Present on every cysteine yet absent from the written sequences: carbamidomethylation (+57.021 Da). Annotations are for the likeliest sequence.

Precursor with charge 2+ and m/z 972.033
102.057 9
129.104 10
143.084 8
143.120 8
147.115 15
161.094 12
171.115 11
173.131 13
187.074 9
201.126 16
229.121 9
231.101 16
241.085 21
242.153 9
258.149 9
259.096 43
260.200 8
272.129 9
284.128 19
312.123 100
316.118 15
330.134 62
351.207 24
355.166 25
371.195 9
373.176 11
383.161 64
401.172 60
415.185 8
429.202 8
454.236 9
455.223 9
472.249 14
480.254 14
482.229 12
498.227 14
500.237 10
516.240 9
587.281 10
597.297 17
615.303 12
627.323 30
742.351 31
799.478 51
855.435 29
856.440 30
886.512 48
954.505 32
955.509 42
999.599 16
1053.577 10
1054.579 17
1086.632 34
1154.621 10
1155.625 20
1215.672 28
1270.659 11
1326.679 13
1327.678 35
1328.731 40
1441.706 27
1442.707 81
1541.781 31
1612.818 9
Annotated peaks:
  799.478 y7
  886.512 y8
  1086.632 y10
  1215.672 y11
  597.297 b6-H2O
  999.599 y9
  201.126 b2
  147.115 y1
  316.118 int GEE
  498.227 b5-H2O
  173.131 a2
  615.303 b6
  129.104 y1-H2O
  272.129 int SPS
  516.240 b5
  102.057 immonium E
  258.149 b3
  429.202 int IGEE
  415.185 int GEEV
  260.200 y2
Best hit: SIGEEVLESLSPSQQVIK
Certainty: 99%
Calculated mass: 1942.0259 Da
Bond coverage: 11 of 17
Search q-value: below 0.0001
Observed mass: 1942.051 Da
Likely co-fragmented peptide: EEAAVNGDTVVIDFEGFK/2 at m/z 970.47, with b2 259.096, b3 330.134, y3 351.207, b4 401.172, y4 480.254, y5 627.323, y6 742.351, y7 855.435, y8 954.505, y9 1053.577, y10 1154.621, y12 1326.679

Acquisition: Recorded for this sample: material: bacterial cells; medium: meat simulation medium; time: exponential growth phase. Protein cleavage by trypsin. Run on Q Exactive HF-X, fragmented with HCD.